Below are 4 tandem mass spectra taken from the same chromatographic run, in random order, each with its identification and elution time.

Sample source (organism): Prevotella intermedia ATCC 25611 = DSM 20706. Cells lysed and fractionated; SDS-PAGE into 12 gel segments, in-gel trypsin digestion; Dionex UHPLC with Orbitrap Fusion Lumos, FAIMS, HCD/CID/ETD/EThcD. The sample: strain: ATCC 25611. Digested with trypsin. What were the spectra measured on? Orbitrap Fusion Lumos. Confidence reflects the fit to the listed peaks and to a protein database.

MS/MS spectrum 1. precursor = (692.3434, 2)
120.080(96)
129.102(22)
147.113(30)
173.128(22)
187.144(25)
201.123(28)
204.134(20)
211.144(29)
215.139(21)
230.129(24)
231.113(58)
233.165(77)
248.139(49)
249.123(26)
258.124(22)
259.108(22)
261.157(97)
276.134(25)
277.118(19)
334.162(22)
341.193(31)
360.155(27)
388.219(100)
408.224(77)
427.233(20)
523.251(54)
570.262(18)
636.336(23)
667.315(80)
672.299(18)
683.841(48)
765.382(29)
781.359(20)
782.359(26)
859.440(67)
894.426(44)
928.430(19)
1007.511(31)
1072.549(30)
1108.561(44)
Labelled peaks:
m/z 147.113: y1
m/z 204.134: y2
m/z 261.157: y3
m/z 408.224: y4
m/z 523.251: y5
m/z 636.336: y6
m/z 765.382: y7
m/z 894.426: y8
m/z 1007.511: y9
m/z 1108.561: y10
m/z 276.134: b2
m/z 129.102: y1-H2O
m/z 258.124: b2-H2O
m/z 259.108: b2-NH3
m/z 360.155: b3-NH3
m/z 248.139: a2
m/z 683.841: parent-NH3++
m/z 187.144: int. TL-CO
m/z 215.139: int. TL
m/z 231.113: int. FT-H2O
m/z 249.123: int. FT
m/z 120.080: F immonium
Rank 1: QFTLEELN(+0.98)FGGK
Est. probability: 0.99
Lower-ranked matches: -
RT (min): 47.6

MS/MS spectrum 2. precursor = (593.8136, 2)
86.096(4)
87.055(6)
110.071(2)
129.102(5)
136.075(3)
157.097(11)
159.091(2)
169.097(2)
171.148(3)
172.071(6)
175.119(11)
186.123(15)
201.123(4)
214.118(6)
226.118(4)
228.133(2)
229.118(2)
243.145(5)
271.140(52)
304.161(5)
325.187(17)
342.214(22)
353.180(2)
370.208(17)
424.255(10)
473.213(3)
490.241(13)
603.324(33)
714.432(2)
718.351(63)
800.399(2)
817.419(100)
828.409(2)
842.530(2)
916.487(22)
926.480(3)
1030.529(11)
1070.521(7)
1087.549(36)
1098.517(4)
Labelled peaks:
m/z 175.119: y1
m/z 304.161: y2
m/z 490.241: y3
m/z 603.324: y4
m/z 718.351: y5
m/z 817.419: y6
m/z 916.487: y7
m/z 1030.529: y8
m/z 1087.549: y9
m/z 157.097: b2
m/z 271.140: b3
m/z 370.208: b4
m/z 473.213: y3-NH3
m/z 800.399: y6-NH3
m/z 1070.521: y9-NH3
m/z 353.180: b4-NH3
m/z 129.102: a2
m/z 243.145: a3
m/z 342.214: a4
m/z 172.071: int. GN
m/z 186.123: int. NV-CO
m/z 201.123: int. DL-CO
m/z 214.118: int. NV
m/z 229.118: int. DL
m/z 86.096: L/I immonium
m/z 87.055: N immonium
m/z 159.091: W immonium
Rank 1: VGNVVDLWER
Est. probability: 0.99
Lower-ranked matches: -
RT (min): 42.6

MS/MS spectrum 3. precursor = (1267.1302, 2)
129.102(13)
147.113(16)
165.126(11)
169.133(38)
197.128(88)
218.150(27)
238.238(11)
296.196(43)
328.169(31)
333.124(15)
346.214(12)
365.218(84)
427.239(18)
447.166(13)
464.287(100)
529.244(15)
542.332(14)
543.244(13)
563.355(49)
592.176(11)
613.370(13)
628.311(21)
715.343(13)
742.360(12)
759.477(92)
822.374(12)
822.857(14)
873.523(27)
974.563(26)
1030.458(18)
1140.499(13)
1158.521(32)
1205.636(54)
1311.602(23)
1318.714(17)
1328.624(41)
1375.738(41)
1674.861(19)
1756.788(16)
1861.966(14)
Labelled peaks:
m/z 147.113: y1
m/z 218.150: y2
m/z 365.218: y3
m/z 464.287: y4
m/z 563.355: y5
m/z 759.477: y7
m/z 873.523: y8
m/z 974.563: y9
m/z 1205.636: y11
m/z 1318.714: y12
m/z 1375.738: y13
m/z 1674.861: y16
m/z 197.128: b2
m/z 296.196: b3
m/z 427.239: b4
m/z 628.311: b6
m/z 715.343: b7
m/z 1030.458: b11
m/z 1158.521: b12
m/z 1328.624: b14
m/z 129.102: y1-H2O
m/z 1311.602: b14-NH3
m/z 1756.788: b18-H2O
m/z 169.133: a2
m/z 328.169: int. PVM
m/z 333.124: int. MSN
m/z 346.214: int. VVF
m/z 447.166: int. C(+57.02)ATN
m/z 529.244: int. PVMSN
m/z 542.332: int. PVVVF
m/z 613.370: int. PVVVFA
Rank 1: VPVMSNSGSGNQGIC(+57.02)ATNPVVVFAK
Est. probability: 0.98
Lower-ranked matches: -
RT (min): 45.8

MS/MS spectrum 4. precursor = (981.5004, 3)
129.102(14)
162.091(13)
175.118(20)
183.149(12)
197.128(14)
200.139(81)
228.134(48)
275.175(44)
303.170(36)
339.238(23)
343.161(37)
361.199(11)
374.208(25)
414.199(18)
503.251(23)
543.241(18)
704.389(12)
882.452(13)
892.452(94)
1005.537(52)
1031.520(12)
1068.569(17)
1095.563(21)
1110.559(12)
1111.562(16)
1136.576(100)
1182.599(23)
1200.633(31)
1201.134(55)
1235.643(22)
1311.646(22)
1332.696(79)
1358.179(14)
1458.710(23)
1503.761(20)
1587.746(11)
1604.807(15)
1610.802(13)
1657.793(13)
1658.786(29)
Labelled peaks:
m/z 175.118: y1
m/z 361.199: y2
m/z 704.389: y5
m/z 892.452: y7
m/z 1005.537: y8
m/z 1136.576: y9
m/z 1235.643: y10
m/z 1332.696: y11
m/z 1503.761: y13
m/z 1604.807: y14
m/z 1031.520: y18++
m/z 1200.633: y21++
m/z 1358.179: y24++
m/z 228.134: b2
m/z 343.161: b3
m/z 414.199: b4
m/z 543.241: b5
m/z 1095.563: b10
m/z 1610.802: b15
m/z 200.139: a2
m/z 197.128: int. PV
m/z 339.238: int. PIK
m/z 1201.134: y21++ isotope
Rank 1: NIDAEPIKVN(+0.98)DKTGNPVMIGMMLVWR
Est. probability: 0.90
Lower-ranked matches: -
RT (min): 55.2